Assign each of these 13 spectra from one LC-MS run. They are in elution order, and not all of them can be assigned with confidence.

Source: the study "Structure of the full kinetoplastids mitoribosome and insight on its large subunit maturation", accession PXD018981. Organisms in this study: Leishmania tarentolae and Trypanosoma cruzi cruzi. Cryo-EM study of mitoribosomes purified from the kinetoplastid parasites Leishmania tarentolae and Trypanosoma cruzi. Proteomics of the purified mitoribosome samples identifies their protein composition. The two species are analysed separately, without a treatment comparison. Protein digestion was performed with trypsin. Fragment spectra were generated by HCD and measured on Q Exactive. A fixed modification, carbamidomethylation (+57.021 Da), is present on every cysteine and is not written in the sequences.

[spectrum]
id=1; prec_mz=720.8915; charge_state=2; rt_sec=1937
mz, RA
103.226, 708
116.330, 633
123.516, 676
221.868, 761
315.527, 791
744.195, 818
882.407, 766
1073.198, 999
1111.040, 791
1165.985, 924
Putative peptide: unknown

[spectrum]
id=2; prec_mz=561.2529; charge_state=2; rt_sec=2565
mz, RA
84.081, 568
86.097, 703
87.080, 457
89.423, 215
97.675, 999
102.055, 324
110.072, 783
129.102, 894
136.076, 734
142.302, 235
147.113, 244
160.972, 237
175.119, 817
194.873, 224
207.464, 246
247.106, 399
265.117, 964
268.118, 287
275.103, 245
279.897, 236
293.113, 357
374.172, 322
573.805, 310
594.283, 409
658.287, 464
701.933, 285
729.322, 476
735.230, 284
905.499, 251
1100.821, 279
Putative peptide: unassigned

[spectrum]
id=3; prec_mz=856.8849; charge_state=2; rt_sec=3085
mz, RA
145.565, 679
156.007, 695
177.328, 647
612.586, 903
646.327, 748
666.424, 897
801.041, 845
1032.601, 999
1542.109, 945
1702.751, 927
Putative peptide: NHSGNGEAAGATWTDPK
Conf.: 25%
Competing matches: anything else (prob. 75%)
Assignments:
- 646.327: y5

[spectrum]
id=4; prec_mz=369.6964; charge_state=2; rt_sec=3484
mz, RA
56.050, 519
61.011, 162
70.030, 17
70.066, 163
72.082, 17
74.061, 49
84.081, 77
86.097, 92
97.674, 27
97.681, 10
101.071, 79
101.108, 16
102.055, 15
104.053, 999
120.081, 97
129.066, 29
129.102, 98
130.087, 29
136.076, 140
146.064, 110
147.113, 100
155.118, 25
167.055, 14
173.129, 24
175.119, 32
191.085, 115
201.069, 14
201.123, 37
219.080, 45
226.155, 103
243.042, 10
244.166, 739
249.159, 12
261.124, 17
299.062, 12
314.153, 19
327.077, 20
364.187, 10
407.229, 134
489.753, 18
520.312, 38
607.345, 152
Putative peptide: unassigned

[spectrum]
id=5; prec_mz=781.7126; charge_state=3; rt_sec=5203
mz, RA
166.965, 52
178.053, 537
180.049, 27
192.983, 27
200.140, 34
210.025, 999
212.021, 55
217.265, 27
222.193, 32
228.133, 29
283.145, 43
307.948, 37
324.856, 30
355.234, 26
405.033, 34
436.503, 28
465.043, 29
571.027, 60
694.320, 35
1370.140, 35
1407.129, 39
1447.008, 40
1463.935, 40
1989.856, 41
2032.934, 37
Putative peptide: not identified

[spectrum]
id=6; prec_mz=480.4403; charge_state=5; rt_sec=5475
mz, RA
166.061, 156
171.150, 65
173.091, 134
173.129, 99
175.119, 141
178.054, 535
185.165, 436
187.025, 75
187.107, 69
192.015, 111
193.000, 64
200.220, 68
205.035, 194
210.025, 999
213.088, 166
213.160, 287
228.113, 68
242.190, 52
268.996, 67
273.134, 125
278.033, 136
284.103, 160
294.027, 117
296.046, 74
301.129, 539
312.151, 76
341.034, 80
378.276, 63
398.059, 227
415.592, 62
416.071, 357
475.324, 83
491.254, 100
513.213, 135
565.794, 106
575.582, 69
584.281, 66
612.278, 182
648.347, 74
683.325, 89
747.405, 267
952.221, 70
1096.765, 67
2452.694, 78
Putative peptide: YHPDVAEEAQKAHAEMLFRR
Conf.: 90%
Competing matches: n/a
Calculated mass: 2397.1648 Da; Precursor error: +0.1 ppm; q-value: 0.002; Source protein: Dnaj-like protein (LtaPh_3011400, A0A640KMY6); Protein's organism: Leishmania tarentolae; Order taken from the database: Y1-H2, P3-D4, E7-K11, A12-R19
Assignments:
- 175.119: y1
- 273.134: a2
- 301.129: b2
- 513.213: b4
- 565.794: y9++
- 584.281: a5
- 612.278: b5
- 683.325: b6

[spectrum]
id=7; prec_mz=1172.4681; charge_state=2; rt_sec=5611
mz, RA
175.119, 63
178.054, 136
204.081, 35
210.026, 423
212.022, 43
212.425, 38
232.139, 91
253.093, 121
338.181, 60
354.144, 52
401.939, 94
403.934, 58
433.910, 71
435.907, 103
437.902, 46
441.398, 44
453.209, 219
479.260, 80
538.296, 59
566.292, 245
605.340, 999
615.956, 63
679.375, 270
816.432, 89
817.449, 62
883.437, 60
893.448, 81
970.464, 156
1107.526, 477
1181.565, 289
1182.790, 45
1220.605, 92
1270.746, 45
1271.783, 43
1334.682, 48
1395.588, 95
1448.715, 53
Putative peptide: no peptide assigned

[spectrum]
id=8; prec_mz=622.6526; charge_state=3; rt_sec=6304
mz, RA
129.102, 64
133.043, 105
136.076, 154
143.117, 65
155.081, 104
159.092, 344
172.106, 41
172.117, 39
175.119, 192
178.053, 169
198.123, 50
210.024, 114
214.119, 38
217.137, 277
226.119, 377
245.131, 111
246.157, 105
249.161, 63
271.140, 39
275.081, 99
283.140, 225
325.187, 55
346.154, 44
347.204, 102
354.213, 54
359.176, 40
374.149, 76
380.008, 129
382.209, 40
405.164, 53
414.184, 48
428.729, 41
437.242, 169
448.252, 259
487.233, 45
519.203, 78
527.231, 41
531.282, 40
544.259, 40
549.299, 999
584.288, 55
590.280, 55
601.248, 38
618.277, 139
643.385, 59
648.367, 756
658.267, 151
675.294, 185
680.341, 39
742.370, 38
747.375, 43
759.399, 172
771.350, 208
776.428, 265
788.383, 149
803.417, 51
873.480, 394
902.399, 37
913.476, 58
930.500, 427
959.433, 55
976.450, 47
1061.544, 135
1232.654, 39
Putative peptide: none found

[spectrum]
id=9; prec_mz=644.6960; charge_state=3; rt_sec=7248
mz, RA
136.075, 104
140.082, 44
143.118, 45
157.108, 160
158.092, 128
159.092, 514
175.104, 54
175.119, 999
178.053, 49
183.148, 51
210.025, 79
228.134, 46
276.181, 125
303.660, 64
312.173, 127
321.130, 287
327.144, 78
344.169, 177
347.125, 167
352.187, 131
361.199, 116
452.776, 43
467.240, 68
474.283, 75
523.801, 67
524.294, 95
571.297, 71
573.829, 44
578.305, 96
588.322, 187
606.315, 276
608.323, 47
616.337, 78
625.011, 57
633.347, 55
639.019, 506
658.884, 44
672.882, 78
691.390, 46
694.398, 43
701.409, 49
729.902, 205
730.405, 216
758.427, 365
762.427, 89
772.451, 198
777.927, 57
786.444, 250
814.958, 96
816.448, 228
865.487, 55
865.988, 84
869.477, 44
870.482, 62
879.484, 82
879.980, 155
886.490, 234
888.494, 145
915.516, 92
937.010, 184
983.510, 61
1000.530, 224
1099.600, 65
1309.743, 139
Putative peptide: unassigned

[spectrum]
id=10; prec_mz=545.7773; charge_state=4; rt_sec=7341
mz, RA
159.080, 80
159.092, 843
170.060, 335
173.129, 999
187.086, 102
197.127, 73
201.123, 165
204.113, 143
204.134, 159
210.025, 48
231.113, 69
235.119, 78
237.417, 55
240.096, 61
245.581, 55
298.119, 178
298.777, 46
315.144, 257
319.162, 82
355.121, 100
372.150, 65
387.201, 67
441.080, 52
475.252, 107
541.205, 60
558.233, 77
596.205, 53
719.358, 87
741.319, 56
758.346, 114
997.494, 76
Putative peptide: no reliable match

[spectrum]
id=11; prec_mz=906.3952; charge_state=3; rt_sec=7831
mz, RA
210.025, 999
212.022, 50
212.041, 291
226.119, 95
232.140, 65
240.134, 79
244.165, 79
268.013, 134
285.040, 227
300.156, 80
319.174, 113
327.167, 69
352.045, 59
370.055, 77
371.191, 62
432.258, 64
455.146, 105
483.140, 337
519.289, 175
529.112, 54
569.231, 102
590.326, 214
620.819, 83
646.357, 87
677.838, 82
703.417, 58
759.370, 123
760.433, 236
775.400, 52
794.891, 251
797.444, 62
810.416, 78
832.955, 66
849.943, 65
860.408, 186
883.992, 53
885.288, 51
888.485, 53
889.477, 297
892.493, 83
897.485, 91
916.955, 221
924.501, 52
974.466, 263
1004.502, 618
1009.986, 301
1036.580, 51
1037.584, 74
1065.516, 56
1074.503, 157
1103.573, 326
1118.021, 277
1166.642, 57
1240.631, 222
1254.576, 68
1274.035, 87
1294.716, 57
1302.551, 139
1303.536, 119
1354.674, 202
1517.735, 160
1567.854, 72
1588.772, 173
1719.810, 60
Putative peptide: unassigned

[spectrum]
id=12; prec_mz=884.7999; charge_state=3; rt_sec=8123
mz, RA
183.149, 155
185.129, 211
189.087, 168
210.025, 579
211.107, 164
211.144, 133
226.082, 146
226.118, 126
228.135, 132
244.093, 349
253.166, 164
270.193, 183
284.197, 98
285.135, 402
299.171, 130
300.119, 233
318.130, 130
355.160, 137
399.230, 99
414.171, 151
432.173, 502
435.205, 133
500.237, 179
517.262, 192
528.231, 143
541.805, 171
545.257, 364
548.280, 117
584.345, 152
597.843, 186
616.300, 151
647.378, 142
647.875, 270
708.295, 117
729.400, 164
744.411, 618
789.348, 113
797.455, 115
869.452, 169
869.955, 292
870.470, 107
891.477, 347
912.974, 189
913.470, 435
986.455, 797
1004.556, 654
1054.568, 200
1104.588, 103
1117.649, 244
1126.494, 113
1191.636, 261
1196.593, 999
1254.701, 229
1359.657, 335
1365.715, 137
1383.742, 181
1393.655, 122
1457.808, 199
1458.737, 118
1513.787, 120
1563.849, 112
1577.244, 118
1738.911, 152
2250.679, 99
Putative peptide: STENIALVSPQEEHILFPVLMER
Conf.: 99%
Competing matches: n/a
Calculated mass: 2651.3629 Da; Precursor error: +5.6 ppm; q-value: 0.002; Source protein: Mitochondrial RNA binding complex 1 subunit (LtaPh_3106500, A0A640KPT8); Protein's organism: Leishmania tarentolae; Order taken from the database: S1-T2, L7-V8, P10-E12, P18-V19, M21-R23
Assignments:
- 189.087: b2
- 284.197: internal-ALV
- 299.171: internal-NIA
- 300.119: b3-H2O
- 318.130: b3
- 355.160: internal-PQE
- 432.173: b4
- 435.205: y3
- 517.262: a5
- 528.231: b5-NH3
- 545.257: b5
- 548.280: y4
- 616.300: b6
- 744.411: y6
- 869.452: y14++
- 869.955: y14++ M+1
- 891.477: y7
- 912.974: y15++
- 1004.556: y8
- 1054.568: y18++
- 1117.649: y9
- 1254.701: y10
- 1365.715: y11-H2O
- 1383.742: y11

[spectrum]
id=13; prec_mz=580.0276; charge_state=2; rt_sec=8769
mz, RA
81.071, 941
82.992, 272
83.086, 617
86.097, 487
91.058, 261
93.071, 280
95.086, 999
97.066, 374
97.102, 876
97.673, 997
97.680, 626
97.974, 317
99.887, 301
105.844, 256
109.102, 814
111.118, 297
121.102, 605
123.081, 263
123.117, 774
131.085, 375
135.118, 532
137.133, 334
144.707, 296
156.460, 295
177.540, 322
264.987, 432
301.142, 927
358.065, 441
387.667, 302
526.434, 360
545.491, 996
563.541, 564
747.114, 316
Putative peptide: not identified